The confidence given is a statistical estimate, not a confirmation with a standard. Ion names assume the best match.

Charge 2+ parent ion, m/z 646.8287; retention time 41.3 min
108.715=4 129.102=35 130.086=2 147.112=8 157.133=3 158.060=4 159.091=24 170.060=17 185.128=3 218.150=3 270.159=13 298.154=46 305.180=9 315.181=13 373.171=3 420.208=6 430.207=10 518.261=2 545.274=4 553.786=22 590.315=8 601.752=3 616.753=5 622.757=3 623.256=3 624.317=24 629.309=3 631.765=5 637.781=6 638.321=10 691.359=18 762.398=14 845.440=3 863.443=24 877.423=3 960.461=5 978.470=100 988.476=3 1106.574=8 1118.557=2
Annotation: 978.470 [y10], 298.154 [b2-NH3], 129.102 [y1-H2O], 159.091 [Imm-W], 863.443 [y9], 553.786 [y11^2], 691.359 [y7], 762.398 [y8], 315.181 [b2], 430.207 [b3], 305.180 [y3], 1106.574 [y11], 590.315 [y6], 147.112 [y1], 420.208 [y4], 960.461 [y10-H2O], 545.274 [y11-NH3^2], 988.476 [b9], 373.171 [internal-GLDS], 845.440 [y9-H2O], 218.150 [y2], 130.086 [y1-NH3]
Likeliest peptide: WKDTATGLDSAK
Confidence: 99%
Elemental formula: C56H89N15O20
Precursor mass error: +1.6 ppm
Share of listed intensity explained: 76%
Bonds covered: 10 of 11
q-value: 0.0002
Protein match: Aminopeptidase NAALADL1 (Naaladl1, Q7M758)
Protein positions: 92-103
Observed mass: 1291.643 Da
Order taken from the database: G7-L8

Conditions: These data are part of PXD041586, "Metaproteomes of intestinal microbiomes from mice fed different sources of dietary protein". Sample details: strain: C57BL/6J; material: feces; treatment: 20% casein protein diet. For digestion, trypsin was used. Tandem mass spectra were obtained on Q Exactive HF by means of HCD fragmentation.